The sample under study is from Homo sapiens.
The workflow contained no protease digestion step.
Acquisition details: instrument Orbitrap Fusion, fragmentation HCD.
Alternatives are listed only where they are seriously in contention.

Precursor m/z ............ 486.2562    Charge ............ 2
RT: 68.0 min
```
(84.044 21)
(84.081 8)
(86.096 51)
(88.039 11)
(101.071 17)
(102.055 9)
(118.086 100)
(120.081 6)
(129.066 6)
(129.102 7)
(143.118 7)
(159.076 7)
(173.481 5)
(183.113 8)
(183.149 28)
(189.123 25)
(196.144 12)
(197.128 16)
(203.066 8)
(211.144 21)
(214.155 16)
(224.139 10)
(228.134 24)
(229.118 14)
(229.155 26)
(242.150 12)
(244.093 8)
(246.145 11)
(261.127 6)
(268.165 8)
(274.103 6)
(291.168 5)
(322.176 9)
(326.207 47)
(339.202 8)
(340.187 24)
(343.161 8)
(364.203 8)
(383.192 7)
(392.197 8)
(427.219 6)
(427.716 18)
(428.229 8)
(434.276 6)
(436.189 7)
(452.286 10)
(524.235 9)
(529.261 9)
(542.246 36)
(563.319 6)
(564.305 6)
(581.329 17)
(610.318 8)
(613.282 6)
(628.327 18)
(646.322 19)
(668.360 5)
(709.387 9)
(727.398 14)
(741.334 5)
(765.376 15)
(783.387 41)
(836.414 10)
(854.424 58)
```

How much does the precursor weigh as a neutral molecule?
Taking the proton mass 1.00728 off the m/z and then multiplying by 2 gives 970.498 Da.

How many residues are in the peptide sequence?
The peptide is 9 residues long.

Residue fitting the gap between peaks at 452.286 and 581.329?
The gap comes to 129.043. The residue that fits is glutamate (E), residue mass 129.043.

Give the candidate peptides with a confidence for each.
1) QLPLESDAV 0.99

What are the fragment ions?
{"y1+": 118.086, "y2+": 189.123, "b2+": 242.150, "b3+": 339.202, "b4+": 452.286, "b5+": 581.329, "b6+": 668.360, "b7+": 783.387, "b8+": 854.424, "b2-H2O+": 224.139, "b3-NH3+": 322.176, "b4-H2O+": 434.276, "b5-H2O+": 563.319, "b5-NH3+": 564.305, "b7-H2O+": 765.376, "b8-H2O+": 836.414, "a1+": 101.071, "a2+": 214.155, "internal LP-CO": 183.149, "internal SD": 203.066, "internal LP": 211.144, "internal SDA": 274.103, "internal PLE": 340.187, "internal PLES": 427.219, "internal PLESD": 542.246, "internal PLESDA": 613.282, "imm. E-H2O": 84.044, "imm. L/I": 86.096, "imm. D": 88.039, "imm. E": 102.055}

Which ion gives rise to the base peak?
The ion y1+ accounts for m/z 118.086: the last residue (V), charge 1+.